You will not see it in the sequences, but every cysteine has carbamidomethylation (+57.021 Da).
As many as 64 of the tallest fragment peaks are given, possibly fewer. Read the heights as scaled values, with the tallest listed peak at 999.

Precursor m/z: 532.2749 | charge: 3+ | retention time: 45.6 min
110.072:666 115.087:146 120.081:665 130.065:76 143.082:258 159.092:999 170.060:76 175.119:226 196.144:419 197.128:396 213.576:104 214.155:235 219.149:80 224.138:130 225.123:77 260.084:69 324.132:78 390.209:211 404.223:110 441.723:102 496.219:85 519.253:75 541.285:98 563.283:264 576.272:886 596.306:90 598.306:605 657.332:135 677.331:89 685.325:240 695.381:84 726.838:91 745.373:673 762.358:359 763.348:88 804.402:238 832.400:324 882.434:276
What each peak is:
- imm. H, 110.072
- imm. F, 120.081
- y1, 175.119
- a2, 214.155
- b2-H2O, 224.138
- b2-NH3, 225.123
- y3, 404.223
- y7 2+, 441.723
- b10-NH3 2+, 519.253
- y4, 541.285
- y10 2+, 563.283
- b11 2+, 596.306
- y5, 598.306
- y12 2+, 677.331
- b7-H2O, 695.381
- y6, 745.373
- y7, 882.434
Call: QLLDSGVHFGHQTR
Match probability: 0.99
Mods: none | Formula: C69H107N23O21 | Monoisotopic mass: 1593.8012 Da | Precursor error: +1.1 ppm | Cleavages seen: 8 of 13 | Precursor neutral mass: 1593.803 Da | Residues whose order the peaks leave open: Q1-L2, L3-D4, S5-V7, Q12-T13

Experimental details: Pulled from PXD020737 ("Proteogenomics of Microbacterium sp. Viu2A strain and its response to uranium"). Species of origin: Microbacterium sp. Recorded for this sample: strain: Viu2A. Enzyme used for proteolysis: trypsin. The measurements were made on Q Exactive HF.